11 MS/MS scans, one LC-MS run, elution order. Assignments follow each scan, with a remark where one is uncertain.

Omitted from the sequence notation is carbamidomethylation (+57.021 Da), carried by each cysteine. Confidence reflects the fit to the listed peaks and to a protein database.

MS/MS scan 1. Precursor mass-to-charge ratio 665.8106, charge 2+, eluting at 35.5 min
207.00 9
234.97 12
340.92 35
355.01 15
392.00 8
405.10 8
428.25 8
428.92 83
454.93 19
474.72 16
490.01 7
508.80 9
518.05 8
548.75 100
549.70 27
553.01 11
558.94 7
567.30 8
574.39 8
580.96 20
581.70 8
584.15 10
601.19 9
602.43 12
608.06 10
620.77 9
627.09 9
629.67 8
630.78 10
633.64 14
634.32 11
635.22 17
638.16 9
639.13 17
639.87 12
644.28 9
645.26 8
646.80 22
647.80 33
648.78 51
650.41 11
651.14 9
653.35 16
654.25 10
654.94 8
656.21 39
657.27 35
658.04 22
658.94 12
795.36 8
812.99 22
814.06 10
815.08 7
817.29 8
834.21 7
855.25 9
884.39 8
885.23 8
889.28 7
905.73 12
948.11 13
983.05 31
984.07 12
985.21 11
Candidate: YALGLM(+15.99)NCTSGK
Conf.: 95%
Mods: oxidation on M6 | Elemental formula: C55H91N15O19S2 | Bonds covered: 6 of 11 | Precursor neutral mass: 1329.607 Da
Annotated peaks:
207.00 9 a2
234.97 12 b2
340.92 35 ?
355.01 15 ?
392.00 8 y4
405.10 8 b4
428.25 8 ?
428.92 83 ?
454.93 19 ?
474.72 16 ?
490.01 7 a5
508.80 9 ?
518.05 8 b5
548.75 100 y10++
549.70 27 ?
553.01 11 ?
558.94 7 ?
567.30 8 ?
574.39 8 ?
580.96 20 ?
581.70 8 ?
584.15 10 y11++
601.19 9 ?
602.43 12 ?
608.06 10 ?
620.77 9 ?
627.09 9 ?
629.67 8 ?
630.78 10 ?
633.64 14 ?
634.32 11 ?
635.22 17 ?
638.16 9 ?
639.13 17 ?
639.87 12 ?
644.28 9 ?
645.26 8 ?
646.80 22 ?
647.80 33 ?
648.78 51 ?
650.41 11 ?
651.14 9 ?
653.35 16 ?
654.25 10 ?
654.94 8 ?
656.21 39 ?
657.27 35 ?
658.04 22 ?
658.94 12 ?
795.36 8 ?
812.99 22 y7
814.06 10 y7 13C
815.08 7 ?
817.29 8 ?
834.21 7 ?
855.25 9 ?
884.39 8 ?
885.23 8 ?
889.28 7 ?
905.73 12 ?
948.11 13 ?
983.05 31 y9
984.07 12 y9 13C
985.21 11 ?

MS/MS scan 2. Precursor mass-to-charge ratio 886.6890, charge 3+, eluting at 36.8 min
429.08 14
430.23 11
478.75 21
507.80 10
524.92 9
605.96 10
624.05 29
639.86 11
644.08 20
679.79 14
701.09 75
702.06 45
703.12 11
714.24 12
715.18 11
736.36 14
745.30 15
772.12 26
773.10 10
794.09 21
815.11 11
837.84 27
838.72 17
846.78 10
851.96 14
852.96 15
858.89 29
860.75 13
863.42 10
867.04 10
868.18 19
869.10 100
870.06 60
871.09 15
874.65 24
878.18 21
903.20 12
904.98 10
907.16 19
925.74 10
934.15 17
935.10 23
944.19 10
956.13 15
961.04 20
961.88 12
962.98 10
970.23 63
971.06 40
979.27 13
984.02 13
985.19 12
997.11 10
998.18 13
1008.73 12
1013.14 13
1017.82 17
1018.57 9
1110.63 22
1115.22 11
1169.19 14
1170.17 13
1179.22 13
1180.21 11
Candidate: M(+15.99)YQGGAGGDMGGAMDDDGPSAGGASGAGPK
Conf.: 85%
Could also be: something unlisted (15%)
Mods: oxidation on M1 | Elemental formula: C104H160N32O44S3 | Bonds covered: 10 of 29 | Precursor neutral mass: 2657.045 Da
Annotated peaks:
429.08 14 y5
430.23 11 ?
478.75 21 ?
507.80 10 ?
524.92 9 ?
605.96 10 b6-H2O
624.05 29 b6
639.86 11 ?
644.08 20 y8
679.79 14 y16++
701.09 75 y9
702.06 45 y9 13C
703.12 11 ?
714.24 12 ?
715.18 11 ?
736.36 14 ?
745.30 15 y17++
772.12 26 y10
773.10 10 y10 13C
794.09 21 ?
815.11 11 ?
837.84 27 y20++
838.72 17 ?
846.78 10 ?
851.96 14 ?
852.96 15 ?
858.89 29 ?
860.75 13 ?
863.42 10 ?
867.04 10 ?
868.18 19 ?
869.10 100 ?
870.06 60 ?
871.09 15 ?
874.65 24 ?
878.18 21 ?
903.20 12 y21++
904.98 10 ?
907.16 19 ?
925.74 10 ?
934.15 17 ?
935.10 23 ?
944.19 10 ?
956.13 15 a10 or y12
961.04 20 ?
961.88 12 ?
962.98 10 ?
970.23 63 b21-H2O++
971.06 40 ?
979.27 13 b21++
984.02 13 ?
985.19 12 ?
997.11 10 ?
998.18 13 ?
1008.73 12 ?
1013.14 13 a11 or y13
1017.82 17 y24++
1018.57 9 ?
1110.63 22 ?
1115.22 11 b25++
1169.19 14 b13
1170.17 13 ?
1179.22 13 b27++
1180.21 11 ?

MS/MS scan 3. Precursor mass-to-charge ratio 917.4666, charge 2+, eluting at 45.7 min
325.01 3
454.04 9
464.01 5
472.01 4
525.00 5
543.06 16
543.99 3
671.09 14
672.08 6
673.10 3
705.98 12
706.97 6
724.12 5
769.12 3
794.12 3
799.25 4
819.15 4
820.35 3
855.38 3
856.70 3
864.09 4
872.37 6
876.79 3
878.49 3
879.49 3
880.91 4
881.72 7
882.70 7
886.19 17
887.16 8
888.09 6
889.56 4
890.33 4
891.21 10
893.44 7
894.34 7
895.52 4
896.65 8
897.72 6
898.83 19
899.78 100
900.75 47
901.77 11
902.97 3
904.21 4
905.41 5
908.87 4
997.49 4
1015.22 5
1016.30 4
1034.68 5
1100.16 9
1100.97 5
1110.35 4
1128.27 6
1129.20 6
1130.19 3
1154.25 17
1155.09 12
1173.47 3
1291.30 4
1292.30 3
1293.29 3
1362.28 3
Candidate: (+42.01)-GAATEAYLESKPVQEAK
Conf.: 90%
Mods: acetylation on the N-terminus | Elemental formula: C80H128N20O29 | Bonds covered: 7 of 16 | Precursor neutral mass: 1832.919 Da
Annotated peaks:
325.01 3 b4-H2O
454.04 9 b5-H2O
464.01 5 ?
472.01 4 b5
525.00 5 b6-H2O
543.06 16 b6
543.99 3 b6 13C
671.09 14 y6
672.08 6 y6 13C
673.10 3 ?
705.98 12 b7
706.97 6 b7 13C
724.12 5 ?
769.12 3 ?
794.12 3 ?
799.25 4 y7
819.15 4 b8
820.35 3 ?
855.38 3 ?
856.70 3 ?
864.09 4 ?
872.37 6 ?
876.79 3 ?
878.49 3 ?
879.49 3 ?
880.91 4 ?
881.72 7 ?
882.70 7 ?
886.19 17 y8
887.16 8 y8 13C
888.09 6 ?
889.56 4 ?
890.33 4 ?
891.21 10 ?
893.44 7 ?
894.34 7 ?
895.52 4 ?
896.65 8 ?
897.72 6 ?
898.83 19 ?
899.78 100 ?
900.75 47 ?
901.77 11 ?
902.97 3 ?
904.21 4 ?
905.41 5 ?
908.87 4 ?
997.49 4 ?
1015.22 5 y9
1016.30 4 y9 13C
1034.68 5 ?
1100.16 9 ?
1100.97 5 ?
1110.35 4 y10-H2O
1128.27 6 y10
1129.20 6 y10 13C
1130.19 3 ?
1154.25 17 ?
1155.09 12 ?
1173.47 3 ?
1291.30 4 y11
1292.30 3 y11 13C
1293.29 3 ?
1362.28 3 ?

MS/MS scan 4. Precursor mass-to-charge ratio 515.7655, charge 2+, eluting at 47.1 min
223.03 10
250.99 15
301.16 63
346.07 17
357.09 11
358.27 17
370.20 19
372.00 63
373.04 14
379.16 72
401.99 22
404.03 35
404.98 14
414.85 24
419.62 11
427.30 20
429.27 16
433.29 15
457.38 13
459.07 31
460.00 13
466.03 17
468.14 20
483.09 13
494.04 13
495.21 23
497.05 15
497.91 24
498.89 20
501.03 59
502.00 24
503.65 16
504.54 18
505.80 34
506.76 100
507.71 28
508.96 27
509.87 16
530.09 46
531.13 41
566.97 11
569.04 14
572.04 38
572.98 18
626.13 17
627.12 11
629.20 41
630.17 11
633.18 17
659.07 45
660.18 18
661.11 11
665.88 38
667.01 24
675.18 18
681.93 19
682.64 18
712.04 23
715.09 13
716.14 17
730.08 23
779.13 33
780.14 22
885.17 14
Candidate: (+42.01)-MEVVASAPGK
Conf.: 98%
Mods: acetylation on the N-terminus | Elemental formula: C44H75N11O15S | Bonds covered: 6 of 9 | Precursor neutral mass: 1029.516 Da
Annotated peaks:
223.03 10 ?
250.99 15 ?
301.16 63 y3
346.07 17 ?
357.09 11 ?
358.27 17 ?
370.20 19 ?
372.00 63 y4
373.04 14 y4 13C
379.16 72 ?
401.99 22 b3
404.03 35 ?
404.98 14 ?
414.85 24 ?
419.62 11 ?
427.30 20 ?
429.27 16 y9++
433.29 15 ?
457.38 13 ?
459.07 31 y5
460.00 13 y5 13C
466.03 17 ?
468.14 20 ?
483.09 13 b4-H2O
494.04 13 ?
495.21 23 ?
497.05 15 ?
497.91 24 ?
498.89 20 ?
501.03 59 b4
502.00 24 b4 13C
503.65 16 ?
504.54 18 ?
505.80 34 ?
506.76 100 precursor-H2O++
507.71 28 ?
508.96 27 ?
509.87 16 ?
530.09 46 y6
531.13 41 ?
566.97 11 ?
569.04 14 ?
572.04 38 b5
572.98 18 b5 13C
626.13 17 ?
627.12 11 ?
629.20 41 y7
630.17 11 y7 13C
633.18 17 ?
659.07 45 b6
660.18 18 b6 13C
661.11 11 ?
665.88 38 ?
667.01 24 ?
675.18 18 ?
681.93 19 ?
682.64 18 ?
712.04 23 ?
715.09 13 ?
716.14 17 ?
730.08 23 b7
779.13 33 ?
780.14 22 ?
885.17 14 ?

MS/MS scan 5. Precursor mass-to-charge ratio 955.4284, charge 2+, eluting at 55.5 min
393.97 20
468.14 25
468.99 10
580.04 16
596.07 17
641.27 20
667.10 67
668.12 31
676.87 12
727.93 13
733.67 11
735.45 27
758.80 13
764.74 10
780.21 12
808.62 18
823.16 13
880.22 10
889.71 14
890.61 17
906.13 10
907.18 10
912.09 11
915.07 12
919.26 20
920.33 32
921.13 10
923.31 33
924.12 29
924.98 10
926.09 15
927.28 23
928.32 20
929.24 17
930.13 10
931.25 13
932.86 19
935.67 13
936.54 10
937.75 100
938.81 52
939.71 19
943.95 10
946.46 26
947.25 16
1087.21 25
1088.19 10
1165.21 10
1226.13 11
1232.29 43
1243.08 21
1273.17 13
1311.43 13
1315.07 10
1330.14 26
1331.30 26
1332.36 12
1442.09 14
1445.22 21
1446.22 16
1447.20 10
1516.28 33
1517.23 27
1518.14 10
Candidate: M(+15.99)FVADGGECFIAQSYAK
Conf.: 99%
Mods: oxidation on M1 | Elemental formula: C84H124N20O27S2 | Bonds covered: 10 of 16 | Precursor neutral mass: 1908.842 Da
Annotated peaks:
393.97 20 b3
468.14 25 y4
468.99 10 y4 13C
580.04 16 b5
596.07 17 y5
641.27 20 ?
667.10 67 y6
668.12 31 y6 13C
676.87 12 ?
727.93 13 ?
733.67 11 ?
735.45 27 ?
758.80 13 y14++
764.74 10 ?
780.21 12 y7
808.62 18 ?
823.16 13 b8
880.22 10 ?
889.71 14 ?
890.61 17 ?
906.13 10 ?
907.18 10 ?
912.09 11 ?
915.07 12 ?
919.26 20 ?
920.33 32 ?
921.13 10 ?
923.31 33 ?
924.12 29 ?
924.98 10 ?
926.09 15 ?
927.28 23 y8
928.32 20 ?
929.24 17 ?
930.13 10 ?
931.25 13 ?
932.86 19 ?
935.67 13 ?
936.54 10 ?
937.75 100 ?
938.81 52 ?
939.71 19 ?
943.95 10 ?
946.46 26 precursor-H2O++
947.25 16 ?
1087.21 25 y9
1088.19 10 y9 13C
1165.21 10 ?
1226.13 11 ?
1232.29 43 ?
1243.08 21 b11
1273.17 13 y11
1311.43 13 ?
1315.07 10 ?
1330.14 26 y12
1331.30 26 y12 13C
1332.36 12 ?
1442.09 14 ?
1445.22 21 y13
1446.22 16 y13 13C
1447.20 10 ?
1516.28 33 y14
1517.23 27 y14 13C
1518.14 10 ?

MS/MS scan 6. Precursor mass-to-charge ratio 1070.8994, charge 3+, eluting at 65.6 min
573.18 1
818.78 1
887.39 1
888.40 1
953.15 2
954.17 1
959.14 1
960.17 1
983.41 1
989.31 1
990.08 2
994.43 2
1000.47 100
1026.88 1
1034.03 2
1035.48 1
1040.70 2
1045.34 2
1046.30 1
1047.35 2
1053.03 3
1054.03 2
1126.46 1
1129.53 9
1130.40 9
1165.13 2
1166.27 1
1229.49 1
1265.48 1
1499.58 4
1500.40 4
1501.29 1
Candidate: IVPENEAEAPPPPIKPSDEQISLADVDVIK
Conf.: 60%
Could also be: something unlisted (40%)
Precursor neutral mass: 3209.676 Da
Annotated peaks:
573.18 1 ?
818.78 1 ?
887.39 1 ?
888.40 1 ?
953.15 2 ?
954.17 1 ?
959.14 1 ?
960.17 1 ?
983.41 1 ?
989.31 1 ?
990.08 2 ?
994.43 2 ?
1000.47 100 y28+++
1026.88 1 ?
1034.03 2 ?
1035.48 1 ?
1040.70 2 ?
1045.34 2 ?
1046.30 1 ?
1047.35 2 ?
1053.03 3 ?
1054.03 2 ?
1126.46 1 ?
1129.53 9 b11-H2O or y21++
1130.40 9 ?
1165.13 2 y22++
1166.27 1 ?
1229.49 1 ?
1265.48 1 ?
1499.58 4 y28++
1500.40 4 ?
1501.29 1 ?

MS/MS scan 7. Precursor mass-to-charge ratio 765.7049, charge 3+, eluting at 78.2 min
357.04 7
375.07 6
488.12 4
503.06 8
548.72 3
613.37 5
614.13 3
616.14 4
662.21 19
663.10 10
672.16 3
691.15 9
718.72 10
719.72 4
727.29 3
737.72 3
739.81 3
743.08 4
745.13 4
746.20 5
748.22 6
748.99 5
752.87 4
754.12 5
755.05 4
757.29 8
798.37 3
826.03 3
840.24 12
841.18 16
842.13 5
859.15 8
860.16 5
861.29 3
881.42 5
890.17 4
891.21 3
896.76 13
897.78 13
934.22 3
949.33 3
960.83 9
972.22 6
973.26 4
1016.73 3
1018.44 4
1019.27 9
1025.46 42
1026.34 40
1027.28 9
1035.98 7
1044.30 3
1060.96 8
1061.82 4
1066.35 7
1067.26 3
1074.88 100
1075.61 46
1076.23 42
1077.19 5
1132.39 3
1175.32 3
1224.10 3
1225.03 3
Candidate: LPM(+15.99)FGCTDASQVLNELQEVK
Conf.: 90%
Mods: oxidation on M3 | Elemental formula: C98H159N25O34S2 | Bonds covered: 9 of 19 | Precursor neutral mass: 2294.093 Da
Annotated peaks:
357.04 7 y3-H2O
375.07 6 y3
488.12 4 ?
503.06 8 y4
548.72 3 b10++
613.37 5 ?
614.13 3 ?
616.14 4 y5
662.21 19 b12++
663.10 10 ?
672.16 3 ?
691.15 9 ?
718.72 10 b13++
719.72 4 ?
727.29 3 y6-H2O
737.72 3 ?
739.81 3 ?
743.08 4 ?
745.13 4 y6
746.20 5 ?
748.22 6 ?
748.99 5 ?
752.87 4 ?
754.12 5 ?
755.05 4 ?
757.29 8 ?
798.37 3 ?
826.03 3 ?
840.24 12 b15++
841.18 16 y7-H2O
842.13 5 y7-H2O 13C
859.15 8 y7
860.16 5 y7 13C
861.29 3 ?
881.42 5 ?
890.17 4 ?
891.21 3 ?
896.76 13 b16++
897.78 13 ?
934.22 3 ?
949.33 3 ?
960.83 9 ?
972.22 6 ?
973.26 4 ?
1016.73 3 ?
1018.44 4 ?
1019.27 9 ?
1025.46 42 b18++
1026.34 40 ?
1027.28 9 ?
1035.98 7 ?
1044.30 3 ?
1060.96 8 ?
1061.82 4 ?
1066.35 7 ?
1067.26 3 ?
1074.88 100 b19++
1075.61 46 ?
1076.23 42 ?
1077.19 5 ?
1132.39 3 ?
1175.32 3 ?
1224.10 3 ?
1225.03 3 ?

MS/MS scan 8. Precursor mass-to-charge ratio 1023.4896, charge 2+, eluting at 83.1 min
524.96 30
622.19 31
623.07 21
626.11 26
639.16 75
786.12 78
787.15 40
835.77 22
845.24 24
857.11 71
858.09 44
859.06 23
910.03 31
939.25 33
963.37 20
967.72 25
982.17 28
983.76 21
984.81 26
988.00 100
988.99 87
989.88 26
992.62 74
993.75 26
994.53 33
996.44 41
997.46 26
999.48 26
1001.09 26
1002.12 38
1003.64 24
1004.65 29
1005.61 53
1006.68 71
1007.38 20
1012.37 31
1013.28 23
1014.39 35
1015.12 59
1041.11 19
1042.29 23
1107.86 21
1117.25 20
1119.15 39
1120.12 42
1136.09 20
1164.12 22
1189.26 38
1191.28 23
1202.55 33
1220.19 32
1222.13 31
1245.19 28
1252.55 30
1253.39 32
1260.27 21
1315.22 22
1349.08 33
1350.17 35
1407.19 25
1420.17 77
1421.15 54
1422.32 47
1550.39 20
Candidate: VGINEIAETMMAFNTNYK
Conf.: 90%
Mods: none | Elemental formula: C89H140N22O29S2 | Bonds covered: 8 of 17 | Precursor neutral mass: 2044.965 Da
Annotated peaks:
524.96 30 y4
622.19 31 ?
623.07 21 ?
626.11 26 b6
639.16 75 y5
786.12 78 y6
787.15 40 y6 13C
835.77 22 ?
845.24 24 ?
857.11 71 y7
858.09 44 y7 13C
859.06 23 ?
910.03 31 ?
939.25 33 ?
963.37 20 ?
967.72 25 ?
982.17 28 ?
983.76 21 ?
984.81 26 ?
988.00 100 y8
988.99 87 ?
989.88 26 ?
992.62 74 ?
993.75 26 ?
994.53 33 ?
996.44 41 ?
997.46 26 ?
999.48 26 ?
1001.09 26 ?
1002.12 38 ?
1003.64 24 ?
1004.65 29 ?
1005.61 53 ?
1006.68 71 ?
1007.38 20 ?
1012.37 31 ?
1013.28 23 ?
1014.39 35 precursor-H2O++
1015.12 59 ?
1041.11 19 b10-NH3
1042.29 23 ?
1107.86 21 ?
1117.25 20 ?
1119.15 39 y9
1120.12 42 ?
1136.09 20 ?
1164.12 22 ?
1189.26 38 b11
1191.28 23 ?
1202.55 33 ?
1220.19 32 y10
1222.13 31 ?
1245.19 28 ?
1252.55 30 ?
1253.39 32 ?
1260.27 21 b12
1315.22 22 ?
1349.08 33 ?
1350.17 35 ?
1407.19 25 b13
1420.17 77 y12
1421.15 54 y12 13C
1422.32 47 ?
1550.39 20 ?

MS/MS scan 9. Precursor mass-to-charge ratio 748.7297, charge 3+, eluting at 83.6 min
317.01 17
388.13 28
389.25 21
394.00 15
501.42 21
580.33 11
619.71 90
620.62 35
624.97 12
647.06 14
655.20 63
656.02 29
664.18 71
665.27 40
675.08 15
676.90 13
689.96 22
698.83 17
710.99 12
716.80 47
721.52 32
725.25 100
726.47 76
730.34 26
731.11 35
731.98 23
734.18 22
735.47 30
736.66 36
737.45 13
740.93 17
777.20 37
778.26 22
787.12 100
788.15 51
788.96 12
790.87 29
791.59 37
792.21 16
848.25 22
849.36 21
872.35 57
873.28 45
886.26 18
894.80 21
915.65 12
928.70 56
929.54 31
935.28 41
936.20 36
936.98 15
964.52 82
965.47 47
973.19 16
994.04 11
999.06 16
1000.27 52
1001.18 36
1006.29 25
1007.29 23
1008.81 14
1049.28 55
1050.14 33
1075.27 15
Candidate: VPVTMFGGTANYASALYLAAVK
Conf.: 99%
Mods: none | Elemental formula: C104H162N24O29S | Bonds covered: 12 of 21 | Precursor neutral mass: 2243.167 Da
Annotated peaks:
317.01 17 y3
388.13 28 y4
389.25 21 ?
394.00 15 ?
501.42 21 ?
580.33 11 ?
619.71 90 b12++
620.62 35 ?
624.97 12 ?
647.06 14 ?
655.20 63 b13++
656.02 29 ?
664.18 71 y6
665.27 40 y6 13C
675.08 15 b6
676.90 13 ?
689.96 22 ?
698.83 17 b14++
710.99 12 ?
716.80 47 ?
721.52 32 ?
725.25 100 b15-H2O++
726.47 76 ?
730.34 26 ?
731.11 35 ?
731.98 23 ?
734.18 22 b15++
735.47 30 ?
736.66 36 ?
737.45 13 ?
740.93 17 ?
777.20 37 y7
778.26 22 y7 13C
787.12 100 ?
788.15 51 ?
788.96 12 ?
790.87 29 b16++
791.59 37 ?
792.21 16 ?
848.25 22 y8
849.36 21 ?
872.35 57 b17++
873.28 45 ?
886.26 18 ?
894.80 21 ?
915.65 12 ?
928.70 56 b18++
929.54 31 ?
935.28 41 y9
936.20 36 ?
936.98 15 ?
964.52 82 b19++
965.47 47 ?
973.19 16 ?
994.04 11 ?
999.06 16 ?
1000.27 52 b20++
1001.18 36 ?
1006.29 25 y10
1007.29 23 ?
1008.81 14 ?
1049.28 55 b21++
1050.14 33 ?
1075.27 15 b11

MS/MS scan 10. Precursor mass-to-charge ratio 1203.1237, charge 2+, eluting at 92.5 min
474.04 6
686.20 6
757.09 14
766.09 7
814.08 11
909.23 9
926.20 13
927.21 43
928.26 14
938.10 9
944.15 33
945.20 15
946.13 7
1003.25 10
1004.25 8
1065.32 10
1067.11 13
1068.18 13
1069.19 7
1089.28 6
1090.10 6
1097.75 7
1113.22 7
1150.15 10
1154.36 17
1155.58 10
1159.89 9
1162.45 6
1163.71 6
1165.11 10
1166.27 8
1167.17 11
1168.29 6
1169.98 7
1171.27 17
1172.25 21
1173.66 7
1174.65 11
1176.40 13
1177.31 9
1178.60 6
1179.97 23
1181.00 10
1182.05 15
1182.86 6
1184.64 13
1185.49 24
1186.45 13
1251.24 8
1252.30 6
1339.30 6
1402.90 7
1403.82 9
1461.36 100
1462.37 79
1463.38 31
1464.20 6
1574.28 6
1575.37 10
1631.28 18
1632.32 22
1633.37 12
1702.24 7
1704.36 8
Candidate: NIGFAEAAGLPLAIETAYEGLER
Conf.: 90%
Mods: none | Elemental formula: C108H169N27O35 | Bonds covered: 7 of 22 | Precursor neutral mass: 2404.233 Da
Annotated peaks:
474.04 6 y4
686.20 6 b7-NH3
757.09 14 b8-NH3
766.09 7 y6
814.08 11 b9-NH3
909.23 9 ?
926.20 13 b10-H2O
927.21 43 b10-NH3
928.26 14 b10-NH3 13C
938.10 9 y8
944.15 33 b10
945.20 15 b10 13C
946.13 7 ?
1003.25 10 ?
1004.25 8 ?
1065.32 10 ?
1067.11 13 y9
1068.18 13 ?
1069.19 7 ?
1089.28 6 y21++
1090.10 6 ?
1097.75 7 ?
1113.22 7 ?
1150.15 10 ?
1154.36 17 b12
1155.58 10 ?
1159.89 9 ?
1162.45 6 y10-H2O
1163.71 6 ?
1165.11 10 ?
1166.27 8 ?
1167.17 11 ?
1168.29 6 ?
1169.98 7 ?
1171.27 17 ?
1172.25 21 ?
1173.66 7 ?
1174.65 11 ?
1176.40 13 ?
1177.31 9 ?
1178.60 6 ?
1179.97 23 ?
1181.00 10 ?
1182.05 15 ?
1182.86 6 ?
1184.64 13 ?
1185.49 24 ?
1186.45 13 ?
1251.24 8 y11
1252.30 6 y11 13C
1339.30 6 ?
1402.90 7 ?
1403.82 9 ?
1461.36 100 y13
1462.37 79 y13 13C
1463.38 31 ?
1464.20 6 ?
1574.28 6 ?
1575.37 10 ?
1631.28 18 ?
1632.32 22 ?
1633.37 12 ?
1702.24 7 ?
1704.36 8 ?

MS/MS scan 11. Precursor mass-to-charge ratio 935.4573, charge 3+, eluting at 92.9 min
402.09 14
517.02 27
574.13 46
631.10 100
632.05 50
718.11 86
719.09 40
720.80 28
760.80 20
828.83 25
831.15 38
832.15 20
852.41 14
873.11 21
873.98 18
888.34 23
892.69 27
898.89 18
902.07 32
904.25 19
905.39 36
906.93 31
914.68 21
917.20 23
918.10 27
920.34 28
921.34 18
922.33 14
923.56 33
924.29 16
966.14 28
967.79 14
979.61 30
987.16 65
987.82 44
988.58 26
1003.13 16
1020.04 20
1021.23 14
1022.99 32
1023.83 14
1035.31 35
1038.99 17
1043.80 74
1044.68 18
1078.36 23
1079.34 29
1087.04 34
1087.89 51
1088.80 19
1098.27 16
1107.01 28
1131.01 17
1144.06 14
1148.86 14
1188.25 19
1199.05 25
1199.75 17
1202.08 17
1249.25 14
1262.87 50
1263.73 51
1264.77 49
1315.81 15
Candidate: DSNLMAQLFQTDPELAQAISGGDLNR
Conf.: 99%
Mods: none | Elemental formula: C118H190N34O43S | Bonds covered: 13 of 25 | Precursor neutral mass: 2803.350 Da
Annotated peaks:
402.09 14 y3
517.02 27 y4
574.13 46 y5
631.10 100 y6
632.05 50 ?
718.11 86 y7
719.09 40 y7 13C
720.80 28 y14++
760.80 20 ?
828.83 25 y16++
831.15 38 y8
832.15 20 y8 13C
852.41 14 b15++
873.11 21 b8
873.98 18 ?
888.34 23 ?
892.69 27 y17++
898.89 18 ?
902.07 32 ?
904.25 19 ?
905.39 36 ?
906.93 31 ?
914.68 21 ?
917.20 23 ?
918.10 27 ?
920.34 28 ?
921.34 18 ?
922.33 14 ?
923.56 33 ?
924.29 16 ?
966.14 28 y18++
967.79 14 ?
979.61 30 ?
987.16 65 b18++
987.82 44 ?
988.58 26 ?
1003.13 16 ?
1020.04 20 ?
1021.23 14 ?
1022.99 32 y19++
1023.83 14 ?
1035.31 35 ?
1038.99 17 ?
1043.80 74 b19++
1044.68 18 ?
1078.36 23 ?
1079.34 29 ?
1087.04 34 y20++
1087.89 51 b20++
1088.80 19 ?
1098.27 16 ?
1107.01 28 b21-H2O++
1131.01 17 ?
1144.06 14 ?
1148.86 14 ?
1188.25 19 ?
1199.05 25 ?
1199.75 17 ?
1202.08 17 b23++
1249.25 14 ?
1262.87 50 ?
1263.73 51 ?
1264.77 49 ?
1315.81 15 ?

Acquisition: Cleavage enzyme: trypsin. MS/MS fragmentation: CID. Fragment m/z values are accurate only to about 0.5.